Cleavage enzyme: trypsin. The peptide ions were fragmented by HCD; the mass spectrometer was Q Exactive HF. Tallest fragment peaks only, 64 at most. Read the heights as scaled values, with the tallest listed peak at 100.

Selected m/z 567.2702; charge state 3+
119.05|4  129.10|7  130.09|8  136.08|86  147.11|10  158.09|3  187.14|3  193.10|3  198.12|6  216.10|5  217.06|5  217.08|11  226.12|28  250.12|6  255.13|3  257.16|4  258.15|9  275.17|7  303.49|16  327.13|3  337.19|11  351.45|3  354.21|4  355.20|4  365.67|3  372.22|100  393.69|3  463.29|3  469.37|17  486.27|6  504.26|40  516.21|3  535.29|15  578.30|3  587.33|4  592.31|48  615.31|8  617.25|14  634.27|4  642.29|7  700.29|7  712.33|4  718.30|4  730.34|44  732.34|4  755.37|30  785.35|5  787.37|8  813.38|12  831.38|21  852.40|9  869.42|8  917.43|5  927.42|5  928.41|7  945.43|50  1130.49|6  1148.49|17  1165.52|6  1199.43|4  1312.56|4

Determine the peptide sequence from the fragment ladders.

The precursor appears at m/z 567.2702 with charge 3+; its neutral mass is 1698.789 Da.

y series, reading in from the C-terminus, initial value water plus a proton (19.018):
y1 147.11: +128.09 = K
y2 275.17: +128.06 = Q
y3 372.22: +97.05 = P
y4 535.29: +163.07 = Y
y5 592.31: +57.02 = G
y6 755.37: +163.06 = Y
y7 869.42: +114.05 = N
From the end of the y ladder to the whole peptide (MH+): 830.38 = an open gap

The b series goes from the N-terminus, and its starting value is a proton (1.007):
b 486.27: +485.26 = an open gap
b 615.31: +129.04 = E
b 730.34: +115.03 = D
b 831.38: +101.04 = T
b 945.43: +114.05 = N
b 1165.52: +220.09 = a gap that fits G + Y (order open)

Reading, N- to C-terminus: [gap 485.26]EDTNYGYPQK (unresolved stretches are given as masses).

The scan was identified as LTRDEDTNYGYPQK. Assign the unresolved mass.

Gap 485.26 -> LTRD (485.260)
The whole peptide comes to 1698.785 Da, against 1698.789 measured.

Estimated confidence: 99%
Peak identities:
  129.10 y1-18
  130.09 y1-17
  136.08 imm(Y)
  147.11 y1
  187.14 a2
  198.12 internal-PQ-28
  216.10 internal-TN
  217.08 internal-DT
  226.12 internal-PQ
  257.16 y2-18
  258.15 y2-17
  275.17 y2
  354.21 b3-17
  355.20 y3-17
  365.67 b6^2
  372.22 y3
  486.27 b4
  516.21 internal-RDED
  535.29 y4
  592.31 y5
  615.31 b5
  712.33 b6-18
  730.34 b6
  755.37 y6
  785.35 y13-17^2
  813.38 b7-18
  831.38 b7
  852.40 y7-17
  869.42 y7
  917.43 a8
  927.42 b8-18
  928.41 b8-17
  945.43 b8
  1148.49 b10-17
  1165.52 b10